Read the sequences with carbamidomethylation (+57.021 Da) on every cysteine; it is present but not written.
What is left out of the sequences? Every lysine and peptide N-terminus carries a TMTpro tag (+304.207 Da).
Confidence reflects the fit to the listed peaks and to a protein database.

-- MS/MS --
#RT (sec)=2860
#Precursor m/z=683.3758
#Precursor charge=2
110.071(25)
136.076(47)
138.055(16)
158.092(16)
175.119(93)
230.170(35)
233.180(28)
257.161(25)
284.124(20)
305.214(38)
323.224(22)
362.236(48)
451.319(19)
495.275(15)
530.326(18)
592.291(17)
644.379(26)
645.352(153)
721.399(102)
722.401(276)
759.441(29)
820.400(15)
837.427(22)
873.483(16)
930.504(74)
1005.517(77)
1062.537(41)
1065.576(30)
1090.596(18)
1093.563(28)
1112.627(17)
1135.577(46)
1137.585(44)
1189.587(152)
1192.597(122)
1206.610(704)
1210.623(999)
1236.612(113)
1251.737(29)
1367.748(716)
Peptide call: GPADINGYVR (confidence 0.90)
Modified residues: only the fixed ones
Molecular formula: C54[13C]7H97N15[15N]2O18
Precursor error: -0.2 ppm
Intensity explained: 12%
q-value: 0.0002
Residues the ladder does not order: P2-A3, I5-V9
Ion assignments: y1 at 175.119, y6 at 721.399, b1 at 362.236, b3 at 530.326, b4 at 645.352, y1-NH3 at 158.092, y2-NH3 at 257.161, immonium Y at 136.076, whole tag at 305.214

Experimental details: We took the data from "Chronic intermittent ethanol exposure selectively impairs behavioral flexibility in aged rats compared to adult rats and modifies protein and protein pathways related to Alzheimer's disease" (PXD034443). Sample organism: Rattus norvegicus. Recorded for this sample: material: hippocampus; time: aged (70 weeks old at start); tmt mix: ethanol gavage and water gavage rats; fraction: 21. Proteolysis was carried out with trypsin. Spectra from Q Exactive HF.